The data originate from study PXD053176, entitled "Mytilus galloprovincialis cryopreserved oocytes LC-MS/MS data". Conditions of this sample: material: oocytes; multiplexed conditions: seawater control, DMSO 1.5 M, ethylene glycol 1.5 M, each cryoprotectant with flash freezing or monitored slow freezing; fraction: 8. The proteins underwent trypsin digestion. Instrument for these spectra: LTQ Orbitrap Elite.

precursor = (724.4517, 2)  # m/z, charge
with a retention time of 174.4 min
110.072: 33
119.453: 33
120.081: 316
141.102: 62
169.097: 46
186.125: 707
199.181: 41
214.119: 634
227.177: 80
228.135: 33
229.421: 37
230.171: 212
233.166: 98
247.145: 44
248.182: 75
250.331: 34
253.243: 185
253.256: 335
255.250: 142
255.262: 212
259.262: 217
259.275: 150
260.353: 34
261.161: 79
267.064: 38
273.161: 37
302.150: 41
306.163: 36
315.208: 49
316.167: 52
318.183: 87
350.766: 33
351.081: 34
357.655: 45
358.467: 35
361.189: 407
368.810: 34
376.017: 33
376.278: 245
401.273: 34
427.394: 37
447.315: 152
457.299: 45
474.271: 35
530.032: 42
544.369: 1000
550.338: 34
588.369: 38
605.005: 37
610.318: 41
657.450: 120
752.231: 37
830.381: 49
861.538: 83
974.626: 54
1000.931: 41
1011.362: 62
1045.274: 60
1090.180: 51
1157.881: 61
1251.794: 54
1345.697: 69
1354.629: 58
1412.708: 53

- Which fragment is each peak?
  120.081 (F immonium) | 141.102 (int(PA-28)) | 169.097 (int(PA)) | 186.125 (a2) | 199.181 (int(LL-28)) | 214.119 (b2) | 227.177 (int(LL)) | 230.171 (tag ion) | 233.166 (int(FL-28)) | 247.145 (int(VF)) | 261.161 (int(FL)) | 318.183 (int(LGF)) | 361.189 (b3) | 376.278 (y1) | 447.315 (y2) | 474.271 (b4) | 544.369 (y3) | 657.450 (y4) | 861.538 (y6) | 974.626 (y7)

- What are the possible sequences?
  NVFLLGFIPAK[TMT6plex]
How sure: almost certain

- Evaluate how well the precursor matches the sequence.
  Calculated m/z 724.4474 implies an error of +6.0 ppm.

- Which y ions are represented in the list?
  y1, y2, y3, y4, y6 and y7.

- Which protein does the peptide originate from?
  Upf1 domain-containing protein (MGAL_10B036587, A0A8B6EBF9), residues 93 to 103.